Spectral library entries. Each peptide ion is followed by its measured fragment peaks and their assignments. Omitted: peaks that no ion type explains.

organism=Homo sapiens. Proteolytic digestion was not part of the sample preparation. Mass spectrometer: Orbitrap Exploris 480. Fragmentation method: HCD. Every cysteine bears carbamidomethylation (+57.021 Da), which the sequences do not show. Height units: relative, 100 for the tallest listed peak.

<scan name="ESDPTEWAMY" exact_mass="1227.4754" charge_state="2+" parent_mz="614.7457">
<mz>136.076 159.092 182.081 199.072 310.141 313.121 314.096 328.151 387.164 512.198 514.230 530.206 585.263 641.246 659.248 827.322 845.334 898.364 916.362</mz>
<intensity>78 30 100 6 19 34 8 25 8 12 15 5 17 13 17 6 13 11 23</intensity>
<assignment>"Imm-Y" "Imm-W" "y1" "b2-H2O" "internal PTE-H2O" "y2" "b3-H2O" "internal PTE" "internal EWA" "b5-H2O" "internal PTEW" "b5" "internal PTEWA" "b6-H2O" "b6" "b7-H2O" "b7" "b8-H2O" "b8"</assignment>
</scan>
Certainty: confident, 99%

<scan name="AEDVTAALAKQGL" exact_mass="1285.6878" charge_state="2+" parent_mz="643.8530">
<mz>132.102 173.092 189.123 200.140 201.087 201.122 226.120 244.129 245.077 256.165 299.173 300.160 316.114 317.182 328.201 357.215 387.190 415.183 428.248 441.280 445.278 516.231 516.320 629.403 700.437 771.480 872.522</mz>
<intensity>11 40 8 29 45 7 12 15 13 11 12 6 100 11 6 9 23 7 13 7 33 7 29 22 23 20 31</intensity>
<assignment>"y1" "a2" "y2" "internal AK" "b2" "internal VT" "internal TAA-H2O" "internal TAA" "internal ED" "internal AAL" "y3-H2O" "y3-NH3" "b3" "y3" "internal AKQ" "internal TAAL" "a4" "b4" "y4-NH3" "internal LAKQ" "y4" "b5" "y5" "y6" "y7" "y8" "y9"</assignment>
</scan>
Certainty: confident, 99%

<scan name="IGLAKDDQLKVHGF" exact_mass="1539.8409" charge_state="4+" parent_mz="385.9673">
<mz>110.071 120.081 143.118 153.103 166.087 171.113 200.140 223.107 315.167 360.166 370.247 419.893 459.238 476.593 476.926 529.768 587.331 593.818 629.329 700.413 1058.528</mz>
<intensity>23 52 100 5 21 25 14 14 5 22 5 7 7 9 11 13 14 13 27 8 8</intensity>
<assignment>"Imm-H" "Imm-F" "a2" "b2-H2O" "y1" "b2" "internal AK" "y2" "y8^3+" "y3" "internal QLK" "y11^3+" "y4" "y13^3+" "y13^3+ 13C" "y9^2+" "y5" "y10^2+" "y11^2+" "y6" "y9"</assignment>
</scan>
Certainty: confident, 99%

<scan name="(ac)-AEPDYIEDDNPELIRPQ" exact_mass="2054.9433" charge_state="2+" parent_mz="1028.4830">
<mz>114.055 130.051 136.076 147.077 185.093 203.067 213.087 227.103 231.062 243.098 244.129 245.077 254.162 360.103 376.150 400.231 455.178 489.234 505.193 513.312 618.245 626.404 731.322 733.299 755.443 852.495 907.449 966.535 1081.560 1179.585 1196.588 1308.623 1325.634 1438.727 1812.818 1813.853</mz>
<intensity>13 5 24 7 7 8 55 10 7 17 38 11 13 9 68 100 34 10 10 26 31 25 9 7 8 77 7 38 28 8 47 8 89 38 8 8</intensity>
<assignment>"b1" "y1-NH3" "Imm-Y" "y1" "internal PD-CO" "internal DD-CO" "internal PD" "y2-NH3" "internal DD" "b2" "y2" "internal ED" "internal RP" "internal EDD" "internal PDY" "y3" "b4" "internal PDYI" "internal EPDY" "y4" "b5" "y5" "b6" "internal PDYIED" "y6" "y7" "y15^2+" "y8" "y9" "y10-NH3" "y10" "y11-NH3" "y11" "y12" "b15" "y15"</assignment>
</scan>
Certainty: confident, 99%